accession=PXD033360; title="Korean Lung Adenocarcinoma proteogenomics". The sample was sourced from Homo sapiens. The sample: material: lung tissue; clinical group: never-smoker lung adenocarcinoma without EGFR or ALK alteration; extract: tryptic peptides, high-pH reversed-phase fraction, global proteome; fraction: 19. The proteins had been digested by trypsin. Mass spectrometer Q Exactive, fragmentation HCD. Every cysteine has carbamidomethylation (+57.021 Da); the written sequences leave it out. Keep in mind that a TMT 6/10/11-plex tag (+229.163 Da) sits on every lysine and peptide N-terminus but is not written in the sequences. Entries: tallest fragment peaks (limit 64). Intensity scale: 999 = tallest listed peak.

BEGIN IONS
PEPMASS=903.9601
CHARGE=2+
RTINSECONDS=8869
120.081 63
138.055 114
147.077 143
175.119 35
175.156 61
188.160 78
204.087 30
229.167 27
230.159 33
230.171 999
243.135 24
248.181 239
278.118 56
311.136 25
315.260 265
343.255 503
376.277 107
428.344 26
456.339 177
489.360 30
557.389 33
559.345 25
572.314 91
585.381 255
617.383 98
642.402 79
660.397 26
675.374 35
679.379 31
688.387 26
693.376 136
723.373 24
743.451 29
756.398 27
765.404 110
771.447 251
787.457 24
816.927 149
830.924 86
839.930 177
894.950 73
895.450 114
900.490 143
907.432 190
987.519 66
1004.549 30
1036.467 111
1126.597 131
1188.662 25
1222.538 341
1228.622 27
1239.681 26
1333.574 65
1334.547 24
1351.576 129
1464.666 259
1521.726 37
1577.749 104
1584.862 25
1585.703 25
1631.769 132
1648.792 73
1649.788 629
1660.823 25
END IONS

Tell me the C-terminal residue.
Glutamine (Q)

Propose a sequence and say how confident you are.
LLEGEESRLESGMQ (prob. 0.99)

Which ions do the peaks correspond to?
[(147.077, "y1"), (278.118, "y2"), (907.432, "y8"), (1036.467, "y9"), (1222.538, "y11"), (1351.576, "y12"), (1464.666, "y13"), (343.255, "b1"), (456.339, "b2"), (585.381, "b3"), (642.402, "b4"), (771.447, "b5"), (900.490, "b6"), (987.519, "b7"), (572.314, "b8(2+)"), (693.376, "b10(2+)"), (765.404, "b12(2+)"), (830.924, "b13(2+)"), (1333.574, "y12-H2O"), (1334.547, "y12-NH3"), (1126.597, "b8-NH3"), (1239.681, "b9-NH3"), (756.398, "b12-H2O(2+)"), (315.260, "a1"), (428.344, "a2"), (557.389, "a3"), (743.451, "a5"), (894.950, "p-H2O(2+)"), (895.450, "p-NH3(2+)"), (243.135, "internal-LE"), (230.171, "tag ion")]

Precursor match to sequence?
Theory gives m/z 903.9589; the error is then +1.3 ppm.